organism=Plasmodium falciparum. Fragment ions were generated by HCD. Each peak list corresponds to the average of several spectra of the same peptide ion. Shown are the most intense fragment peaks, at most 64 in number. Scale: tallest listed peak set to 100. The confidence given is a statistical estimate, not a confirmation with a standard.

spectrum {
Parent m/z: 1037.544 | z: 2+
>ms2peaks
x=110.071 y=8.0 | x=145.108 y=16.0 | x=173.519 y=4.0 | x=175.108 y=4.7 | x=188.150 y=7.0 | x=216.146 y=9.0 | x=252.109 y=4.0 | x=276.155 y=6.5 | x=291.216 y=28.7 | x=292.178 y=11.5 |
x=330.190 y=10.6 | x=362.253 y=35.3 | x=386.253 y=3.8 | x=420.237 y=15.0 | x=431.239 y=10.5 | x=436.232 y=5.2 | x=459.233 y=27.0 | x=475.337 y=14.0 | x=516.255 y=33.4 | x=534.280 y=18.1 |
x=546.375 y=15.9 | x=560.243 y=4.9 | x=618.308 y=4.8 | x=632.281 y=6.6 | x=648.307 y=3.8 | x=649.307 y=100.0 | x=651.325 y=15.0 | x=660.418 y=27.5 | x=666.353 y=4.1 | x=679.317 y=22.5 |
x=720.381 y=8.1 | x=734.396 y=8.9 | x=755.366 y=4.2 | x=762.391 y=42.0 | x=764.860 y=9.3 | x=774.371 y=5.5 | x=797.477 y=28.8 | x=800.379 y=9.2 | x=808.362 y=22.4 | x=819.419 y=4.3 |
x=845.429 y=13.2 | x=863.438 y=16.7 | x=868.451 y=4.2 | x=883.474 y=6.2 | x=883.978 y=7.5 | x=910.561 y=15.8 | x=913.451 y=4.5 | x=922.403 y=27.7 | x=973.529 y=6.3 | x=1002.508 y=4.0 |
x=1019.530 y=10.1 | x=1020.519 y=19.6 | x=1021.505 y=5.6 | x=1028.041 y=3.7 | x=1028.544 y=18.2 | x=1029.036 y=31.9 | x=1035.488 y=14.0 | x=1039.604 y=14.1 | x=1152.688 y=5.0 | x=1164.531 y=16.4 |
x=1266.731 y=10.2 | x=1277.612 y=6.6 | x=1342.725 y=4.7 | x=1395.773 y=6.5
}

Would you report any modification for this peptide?
Yes: an iTRAQ 4-plex tag on the N-terminus and an iTRAQ 4-plex tag on K16.

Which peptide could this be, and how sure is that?
[+144.1021]-ANEGYENIELHNALAK[+144.1021] (firm)

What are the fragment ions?
110.071 is imm(H) | 145.108 is intact tag | 188.150 is a(1) | 216.146 is b(1) | 252.109 is HN internal | 291.216 is y(1) | 330.190 is b(2) | 362.253 is y(2) | 431.239 is a(3) | 436.232 is LHNA internal | 459.233 is b(3) | 475.337 is y(3) | 516.255 is b(4) | 546.375 is y(4) | 651.325 is a(5) | 660.418 is y(5) | 679.317 is b(5) | 764.860 is b(12)²⁺ | 797.477 is y(6) | 800.379 is b(13)²⁺ | 808.362 is b(6) | 910.561 is y(7) | 922.403 is b(7) | 1028.544 is precursor-H2O²⁺ | 1029.036 is precursor-NH3²⁺ | 1035.488 is b(8) | 1039.604 is y(8) | 1152.688 is y(9) | 1164.531 is b(9) | 1266.731 is y(10) | 1277.612 is b(10) | 1395.773 is y(11)

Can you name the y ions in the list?
y1, y2, y3, y4, y5, y6, y7, y8, y9, y10 and y11.